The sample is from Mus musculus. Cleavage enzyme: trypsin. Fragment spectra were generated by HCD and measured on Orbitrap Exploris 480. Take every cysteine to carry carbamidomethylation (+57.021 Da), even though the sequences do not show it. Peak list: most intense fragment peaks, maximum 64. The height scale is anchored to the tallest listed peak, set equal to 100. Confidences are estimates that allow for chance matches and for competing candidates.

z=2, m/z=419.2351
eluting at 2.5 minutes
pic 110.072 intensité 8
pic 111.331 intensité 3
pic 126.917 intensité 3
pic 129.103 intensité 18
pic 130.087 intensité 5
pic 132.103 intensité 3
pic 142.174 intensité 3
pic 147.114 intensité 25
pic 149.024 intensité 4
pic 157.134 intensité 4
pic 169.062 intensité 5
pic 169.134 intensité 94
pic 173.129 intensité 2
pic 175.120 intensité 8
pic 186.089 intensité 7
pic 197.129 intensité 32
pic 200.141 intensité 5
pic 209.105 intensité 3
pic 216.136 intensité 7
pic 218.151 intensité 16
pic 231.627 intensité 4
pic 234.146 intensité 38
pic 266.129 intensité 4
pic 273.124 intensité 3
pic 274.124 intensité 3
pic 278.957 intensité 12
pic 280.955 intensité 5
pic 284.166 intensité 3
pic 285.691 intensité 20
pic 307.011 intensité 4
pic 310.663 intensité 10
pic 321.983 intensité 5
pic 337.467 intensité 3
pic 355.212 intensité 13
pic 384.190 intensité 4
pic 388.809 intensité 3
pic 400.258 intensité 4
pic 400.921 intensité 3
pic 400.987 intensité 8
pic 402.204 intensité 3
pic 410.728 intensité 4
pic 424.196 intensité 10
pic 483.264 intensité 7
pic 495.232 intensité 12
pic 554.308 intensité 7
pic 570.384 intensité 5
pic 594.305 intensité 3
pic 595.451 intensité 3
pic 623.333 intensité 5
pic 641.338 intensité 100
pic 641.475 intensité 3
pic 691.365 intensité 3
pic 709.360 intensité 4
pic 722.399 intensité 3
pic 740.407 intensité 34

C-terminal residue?
K, that is, lysine.

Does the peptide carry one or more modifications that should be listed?
No modifications to list.

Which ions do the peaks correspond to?
147.114: y1 +K | 218.151: y2 +A | 355.212: y3 +H | 554.308: y5 +AQ | 641.338: y6 +S | 740.407: y7 +V | 197.129: b2 +PV | 284.166: b3 +S | 483.264: b5 +AQ | 310.663: b6++ +H | 691.365: b7 +A | 129.103: y1-H2O | 130.087: y1-NH3 | 200.141: y2-H2O | 623.333: y6-H2O | 722.399: y7-H2O | 169.134: a2 | 410.728: p-NH3++ | 209.105: internal HA | 266.129: internal QH | 424.196: internal SAQH | 110.072: immonium H

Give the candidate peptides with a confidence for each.
PVSAQHAK (confidence 99%)

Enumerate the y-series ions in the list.
y1, y2, y3, y5, y6 and y7.

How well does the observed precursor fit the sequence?
The calculated value is m/z 419.2325, and the resulting error is +6.2 ppm.

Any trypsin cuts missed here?
Missed sites: 0.